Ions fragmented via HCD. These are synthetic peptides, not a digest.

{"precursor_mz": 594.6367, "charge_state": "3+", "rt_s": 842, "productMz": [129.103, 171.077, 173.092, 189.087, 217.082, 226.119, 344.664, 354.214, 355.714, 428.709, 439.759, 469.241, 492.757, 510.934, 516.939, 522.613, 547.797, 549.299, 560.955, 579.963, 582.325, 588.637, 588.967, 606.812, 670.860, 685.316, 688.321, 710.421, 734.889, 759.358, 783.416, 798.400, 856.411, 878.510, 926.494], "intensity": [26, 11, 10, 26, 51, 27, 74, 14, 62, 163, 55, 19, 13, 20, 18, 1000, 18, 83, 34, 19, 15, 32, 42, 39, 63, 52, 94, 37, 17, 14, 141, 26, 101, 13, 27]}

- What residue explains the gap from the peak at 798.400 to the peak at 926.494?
  The two peaks differ by 128.094; this matches lysine (K), residue mass 128.095.

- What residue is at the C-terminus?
  Residue: arginine (R).

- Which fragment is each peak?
  688.321 y(5), 344.664 y(5)++, 759.358 y(6) +A, 856.411 y(7) +P, 428.709 y(7)++, 492.757 y(8)++ +K, 549.299 y(9)++ +L, 606.812 y(10)++ +D, 670.860 y(11)++ +K, 734.889 y(12)++ +Q, 783.416 y(13)++ +P, 522.613 y(13)+++, 560.955 y(14)+++ +D, 217.082 b(2) +TD, 685.316 b(6), 798.400 b(7) +L, 926.494 b(8) +K, 547.797 b(10)++ +PA, 189.087 a(2), 588.637 prec-H2O+++, 588.967 prec-NH3+++, 226.119 int PQ, 354.214 int PQK, 469.241 int DPQK, 582.325 int PQKDL, 710.421 int PQKDLK

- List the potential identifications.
  TDPQKDLKPAPQQC[Carbamidomethyl]R, probability 0.99